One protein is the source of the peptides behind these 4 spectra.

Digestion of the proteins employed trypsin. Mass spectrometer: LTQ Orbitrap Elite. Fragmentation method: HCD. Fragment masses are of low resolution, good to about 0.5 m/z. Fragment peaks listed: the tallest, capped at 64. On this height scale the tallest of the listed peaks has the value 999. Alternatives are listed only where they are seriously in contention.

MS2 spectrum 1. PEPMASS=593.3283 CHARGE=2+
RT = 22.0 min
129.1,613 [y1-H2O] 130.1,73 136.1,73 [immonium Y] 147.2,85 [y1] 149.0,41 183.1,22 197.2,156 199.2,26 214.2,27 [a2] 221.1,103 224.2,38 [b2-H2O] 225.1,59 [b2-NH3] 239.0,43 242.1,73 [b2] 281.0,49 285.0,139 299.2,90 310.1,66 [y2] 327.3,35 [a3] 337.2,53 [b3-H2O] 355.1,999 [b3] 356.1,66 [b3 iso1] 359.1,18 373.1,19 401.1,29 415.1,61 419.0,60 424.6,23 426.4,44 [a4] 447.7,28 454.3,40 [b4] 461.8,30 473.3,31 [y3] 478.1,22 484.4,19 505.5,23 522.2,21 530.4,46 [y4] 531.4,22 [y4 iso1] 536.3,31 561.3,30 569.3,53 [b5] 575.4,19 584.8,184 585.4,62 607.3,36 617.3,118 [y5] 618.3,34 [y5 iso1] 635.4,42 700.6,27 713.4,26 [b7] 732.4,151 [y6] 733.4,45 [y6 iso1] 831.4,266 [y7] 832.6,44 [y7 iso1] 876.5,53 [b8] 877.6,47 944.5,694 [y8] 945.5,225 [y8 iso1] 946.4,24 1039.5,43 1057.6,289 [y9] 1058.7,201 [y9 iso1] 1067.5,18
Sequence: KILVDSGYYK - secure, 99%

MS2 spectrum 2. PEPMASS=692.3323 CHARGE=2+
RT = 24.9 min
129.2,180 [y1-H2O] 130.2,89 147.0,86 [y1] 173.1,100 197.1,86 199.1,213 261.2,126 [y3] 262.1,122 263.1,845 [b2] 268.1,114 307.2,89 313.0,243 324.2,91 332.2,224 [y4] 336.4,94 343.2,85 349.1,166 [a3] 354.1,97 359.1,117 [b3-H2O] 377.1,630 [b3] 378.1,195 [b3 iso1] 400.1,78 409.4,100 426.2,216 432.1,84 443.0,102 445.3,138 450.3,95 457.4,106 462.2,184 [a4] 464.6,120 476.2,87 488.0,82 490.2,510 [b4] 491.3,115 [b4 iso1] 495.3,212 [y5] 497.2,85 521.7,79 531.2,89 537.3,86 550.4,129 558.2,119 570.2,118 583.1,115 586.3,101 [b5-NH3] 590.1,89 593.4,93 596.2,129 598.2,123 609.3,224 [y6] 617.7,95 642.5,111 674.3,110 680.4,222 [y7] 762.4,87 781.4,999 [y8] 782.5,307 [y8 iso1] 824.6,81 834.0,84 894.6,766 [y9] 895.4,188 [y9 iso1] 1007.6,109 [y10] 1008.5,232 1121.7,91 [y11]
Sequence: M[Oxidation]DNLITANYAGGK - secure, 99%

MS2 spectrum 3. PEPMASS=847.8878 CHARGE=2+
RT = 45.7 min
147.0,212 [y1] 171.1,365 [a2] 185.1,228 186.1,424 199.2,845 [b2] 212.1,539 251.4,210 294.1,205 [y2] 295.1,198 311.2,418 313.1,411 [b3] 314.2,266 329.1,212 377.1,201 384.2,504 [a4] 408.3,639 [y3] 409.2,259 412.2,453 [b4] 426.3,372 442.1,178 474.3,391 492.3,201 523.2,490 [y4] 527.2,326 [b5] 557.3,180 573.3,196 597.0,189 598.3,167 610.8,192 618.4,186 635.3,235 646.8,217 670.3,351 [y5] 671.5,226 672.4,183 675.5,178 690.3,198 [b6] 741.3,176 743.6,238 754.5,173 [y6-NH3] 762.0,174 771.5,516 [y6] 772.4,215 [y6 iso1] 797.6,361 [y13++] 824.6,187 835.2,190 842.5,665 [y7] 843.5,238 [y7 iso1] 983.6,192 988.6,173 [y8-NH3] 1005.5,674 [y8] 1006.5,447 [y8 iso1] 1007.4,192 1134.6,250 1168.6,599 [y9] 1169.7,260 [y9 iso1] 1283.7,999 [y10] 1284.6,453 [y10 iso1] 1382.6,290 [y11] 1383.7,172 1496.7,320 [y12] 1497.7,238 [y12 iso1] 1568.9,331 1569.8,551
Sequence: TPNVDYYATFDNFK - secure, 99%

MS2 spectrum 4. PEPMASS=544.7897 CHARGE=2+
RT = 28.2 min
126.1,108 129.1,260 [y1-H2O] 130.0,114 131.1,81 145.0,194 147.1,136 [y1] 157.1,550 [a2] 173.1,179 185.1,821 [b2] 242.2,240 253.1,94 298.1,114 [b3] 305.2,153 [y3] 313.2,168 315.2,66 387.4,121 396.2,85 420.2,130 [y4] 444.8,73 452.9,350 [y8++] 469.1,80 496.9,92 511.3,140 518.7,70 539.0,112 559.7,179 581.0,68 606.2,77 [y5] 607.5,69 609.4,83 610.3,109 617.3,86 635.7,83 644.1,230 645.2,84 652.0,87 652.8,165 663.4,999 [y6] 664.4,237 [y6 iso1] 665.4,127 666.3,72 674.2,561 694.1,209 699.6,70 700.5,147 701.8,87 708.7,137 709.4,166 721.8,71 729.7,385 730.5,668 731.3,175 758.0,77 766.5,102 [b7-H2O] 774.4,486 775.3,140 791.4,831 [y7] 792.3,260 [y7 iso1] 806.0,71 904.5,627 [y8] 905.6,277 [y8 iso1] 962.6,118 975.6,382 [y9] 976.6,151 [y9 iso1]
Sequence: IAIQGWDSAK - secure, 99%

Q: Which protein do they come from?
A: Putative solute-binding component of ABC transporter (Ccel_1987, B8I3J2, Ruminiclostridium cellulolyticum).

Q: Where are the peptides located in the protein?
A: TPNVDYYATFDNFK (144-157), IAIQGWDSAK (225-234), MDNLITANYAGGK (239-251), KILVDSGYYK (364-373).

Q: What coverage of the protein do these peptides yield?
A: Sequence coverage: 47/378 residues, 12%.